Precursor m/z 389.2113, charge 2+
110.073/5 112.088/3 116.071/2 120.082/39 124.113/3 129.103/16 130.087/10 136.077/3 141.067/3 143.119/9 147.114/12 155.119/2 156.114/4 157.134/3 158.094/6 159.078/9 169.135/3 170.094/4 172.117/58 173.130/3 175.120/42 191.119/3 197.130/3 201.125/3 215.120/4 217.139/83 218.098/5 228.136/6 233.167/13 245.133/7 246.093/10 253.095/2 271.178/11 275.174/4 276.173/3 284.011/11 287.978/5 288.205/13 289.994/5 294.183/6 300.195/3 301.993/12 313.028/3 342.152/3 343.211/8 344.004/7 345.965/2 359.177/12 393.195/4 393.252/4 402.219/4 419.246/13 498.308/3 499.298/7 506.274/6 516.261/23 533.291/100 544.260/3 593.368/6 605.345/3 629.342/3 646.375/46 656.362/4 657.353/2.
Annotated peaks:
m/z 175.120: y1
m/z 288.205: y2
m/z 419.246: y3
m/z 533.291: y4
m/z 646.375: y5
m/z 245.133: b2
m/z 359.177: b3
m/z 158.094: y1-17
m/z 271.178: y2-17
m/z 402.219: y3-17
m/z 516.261: y4-17
m/z 629.342: y5-17
m/z 342.152: b3-17
m/z 217.139: a2
m/z 218.098: internal NM-28
m/z 228.136: internal LN
m/z 246.093: internal NM
m/z 112.088: R-17 immonium
Ranked matches: {"MLNMIR": "leaning", "MLNMLR": "doubtful"}
Observed mass: 776.408 Da

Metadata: The specimen is from Homo sapiens. MS2 fragmentation method: HCD.